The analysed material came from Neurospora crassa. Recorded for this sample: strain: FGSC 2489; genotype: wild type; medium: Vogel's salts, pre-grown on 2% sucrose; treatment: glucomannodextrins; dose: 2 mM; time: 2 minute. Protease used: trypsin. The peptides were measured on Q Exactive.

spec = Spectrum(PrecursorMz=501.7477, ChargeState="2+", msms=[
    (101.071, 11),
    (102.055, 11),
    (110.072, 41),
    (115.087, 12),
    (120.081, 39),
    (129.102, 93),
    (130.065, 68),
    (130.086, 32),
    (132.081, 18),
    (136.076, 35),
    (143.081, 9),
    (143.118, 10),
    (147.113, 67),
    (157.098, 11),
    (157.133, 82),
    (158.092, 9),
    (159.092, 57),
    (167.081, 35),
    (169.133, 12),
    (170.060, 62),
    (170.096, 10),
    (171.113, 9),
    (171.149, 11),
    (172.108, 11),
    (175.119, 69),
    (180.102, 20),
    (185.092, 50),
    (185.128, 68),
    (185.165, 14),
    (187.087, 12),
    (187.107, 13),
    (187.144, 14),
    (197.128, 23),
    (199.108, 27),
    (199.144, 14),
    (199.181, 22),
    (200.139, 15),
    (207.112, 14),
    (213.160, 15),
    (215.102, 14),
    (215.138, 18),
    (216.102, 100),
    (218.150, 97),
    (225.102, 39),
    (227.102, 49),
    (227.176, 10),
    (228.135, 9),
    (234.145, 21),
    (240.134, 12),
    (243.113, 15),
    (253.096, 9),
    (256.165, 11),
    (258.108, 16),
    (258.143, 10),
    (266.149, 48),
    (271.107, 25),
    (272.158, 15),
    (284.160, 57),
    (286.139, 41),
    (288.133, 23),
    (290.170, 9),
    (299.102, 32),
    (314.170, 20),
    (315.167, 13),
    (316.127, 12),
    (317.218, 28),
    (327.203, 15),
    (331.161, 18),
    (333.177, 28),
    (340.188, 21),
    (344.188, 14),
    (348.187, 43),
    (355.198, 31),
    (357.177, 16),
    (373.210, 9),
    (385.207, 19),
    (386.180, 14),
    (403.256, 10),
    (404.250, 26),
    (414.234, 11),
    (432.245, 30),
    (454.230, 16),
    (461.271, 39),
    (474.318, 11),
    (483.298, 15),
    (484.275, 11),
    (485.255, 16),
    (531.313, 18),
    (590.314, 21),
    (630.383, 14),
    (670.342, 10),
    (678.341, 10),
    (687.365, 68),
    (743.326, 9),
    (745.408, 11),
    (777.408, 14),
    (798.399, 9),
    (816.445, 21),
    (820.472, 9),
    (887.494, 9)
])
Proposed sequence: WEPEINSK
Probability correct: 0.99
Modified residues: none
Explained intensity: 21%
Bond coverage: 6 of 7
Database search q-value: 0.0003
Source protein: glycine--tRNA ligase (NCU00405, Q7RYQ5)
Taxon: Neurospora crassa
Stretches of unproven order: W1-E2
Peak annotations: immonium E 102.055; y1-H2O 129.102; y1-NH3 130.086; y1 147.113; immonium W 159.092; y2 234.145; a2 288.133; b2 316.127; y3-NH3 331.161; y6(2+) 344.188; y3 348.187; y4 461.271; y5 590.314; y6-NH3 670.342; y6 687.365; y7-H2O 798.399